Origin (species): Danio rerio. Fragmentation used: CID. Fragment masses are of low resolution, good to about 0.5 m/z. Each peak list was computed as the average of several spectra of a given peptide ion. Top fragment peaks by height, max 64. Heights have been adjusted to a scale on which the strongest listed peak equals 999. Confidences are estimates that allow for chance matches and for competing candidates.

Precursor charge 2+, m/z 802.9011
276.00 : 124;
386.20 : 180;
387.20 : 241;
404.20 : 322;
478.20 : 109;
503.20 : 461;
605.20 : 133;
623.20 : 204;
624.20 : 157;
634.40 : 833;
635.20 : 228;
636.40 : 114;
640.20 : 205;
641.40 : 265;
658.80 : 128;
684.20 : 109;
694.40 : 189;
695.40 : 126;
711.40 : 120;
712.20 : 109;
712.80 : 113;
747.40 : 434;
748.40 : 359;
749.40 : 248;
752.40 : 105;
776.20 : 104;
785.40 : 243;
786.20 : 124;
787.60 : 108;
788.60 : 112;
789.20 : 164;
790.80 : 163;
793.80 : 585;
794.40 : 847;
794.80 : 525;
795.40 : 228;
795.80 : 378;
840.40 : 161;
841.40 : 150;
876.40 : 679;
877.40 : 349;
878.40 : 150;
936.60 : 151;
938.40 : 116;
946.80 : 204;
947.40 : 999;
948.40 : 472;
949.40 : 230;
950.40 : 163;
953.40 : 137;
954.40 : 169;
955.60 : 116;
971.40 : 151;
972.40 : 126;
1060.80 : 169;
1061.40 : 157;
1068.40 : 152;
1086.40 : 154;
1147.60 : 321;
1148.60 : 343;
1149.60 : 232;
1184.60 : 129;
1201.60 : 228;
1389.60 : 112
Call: TNGGQSLAELMVQEK
Reliability: 99%
PTMs: none
Molecular formula: C66H113N19O25S
Share of listed intensity explained: 49%
Residues the ladder does not order: G3-Q5, S6-L7, E14-K15
Explained peaks: 276.00 y2, 404.20 y3, 503.20 y4, 634.40 y5, 747.40 y6, 876.40 y7, 947.40 y8, 1147.60 y10, 1389.60 y13, 752.40 y14++, 971.40 b10, 1201.60 b12, 386.20 y3-H2O, 387.20 y3-NH3, 640.20 b7-H2O, 711.40 b8-H2O, 840.40 b9-H2O, 953.40 b10-H2O, 954.40 b10-NH3, 1184.60 b12-NH3, 793.80 prec-H2O++, 877.40 y7 iso1, 948.40 y8 iso1, 955.60 b10-NH3 iso1